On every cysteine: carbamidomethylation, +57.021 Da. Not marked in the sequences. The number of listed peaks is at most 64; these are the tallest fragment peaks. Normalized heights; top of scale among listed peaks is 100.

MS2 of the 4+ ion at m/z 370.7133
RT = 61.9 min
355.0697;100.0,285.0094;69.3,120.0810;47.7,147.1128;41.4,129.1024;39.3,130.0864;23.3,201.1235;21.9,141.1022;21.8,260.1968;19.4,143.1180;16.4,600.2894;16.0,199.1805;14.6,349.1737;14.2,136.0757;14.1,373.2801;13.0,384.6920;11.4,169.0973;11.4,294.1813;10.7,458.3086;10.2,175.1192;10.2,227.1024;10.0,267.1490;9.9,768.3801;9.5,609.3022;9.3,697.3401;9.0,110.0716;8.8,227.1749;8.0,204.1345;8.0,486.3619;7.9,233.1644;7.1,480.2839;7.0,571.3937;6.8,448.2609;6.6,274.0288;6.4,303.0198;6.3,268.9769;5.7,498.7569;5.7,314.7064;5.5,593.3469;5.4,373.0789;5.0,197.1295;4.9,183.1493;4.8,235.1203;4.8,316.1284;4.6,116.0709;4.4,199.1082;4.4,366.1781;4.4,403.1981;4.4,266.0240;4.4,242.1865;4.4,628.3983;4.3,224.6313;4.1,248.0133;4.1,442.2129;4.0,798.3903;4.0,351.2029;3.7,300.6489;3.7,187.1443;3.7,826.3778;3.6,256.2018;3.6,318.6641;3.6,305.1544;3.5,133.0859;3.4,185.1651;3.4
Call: APPHHLDPELLIK
Match confidence: 0.99
Formula: C69H110N18O18; Calculated mass: 1478.8245 Da; Precursor mass error: -0.3 ppm; Intensity explained: 32%; Backbone bonds with an ion: 6 of 12; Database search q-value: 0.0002; Observed mass: 1478.824 Da; Residues the ladder does not order: A1-P2, P3-D7, P8-E9
Peaks accounted for:
110.0716 → immonium H
129.1024 → y1-H2O
130.0864 → y1-NH3
141.1022 → a2
147.1128 → y1
169.0973 → b2
187.1443 → y3 2+
242.1865 → y2-H2O
260.1968 → y2
366.1781 → HLD internal
373.2801 → y3
384.6920 → b7 2+
486.3619 → y4
600.2894 → PHHLD internal
697.3401 → PPHHLD internal
768.3801 → b7

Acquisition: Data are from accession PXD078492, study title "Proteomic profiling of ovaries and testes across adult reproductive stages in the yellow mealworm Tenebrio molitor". Species of origin: Tenebrio molitor. The study profiles the proteomes of adult yellow mealworm gonads to follow reproductive ageing. Ovaries and testes were taken from one eclosion cohort at 1, 20 and 50 days after eclosion: newly emerged adults, peak oviposition and post-peak. The proteins underwent trypsin digestion. Spectra were recorded on Q Exactive HF using HCD fragmentation.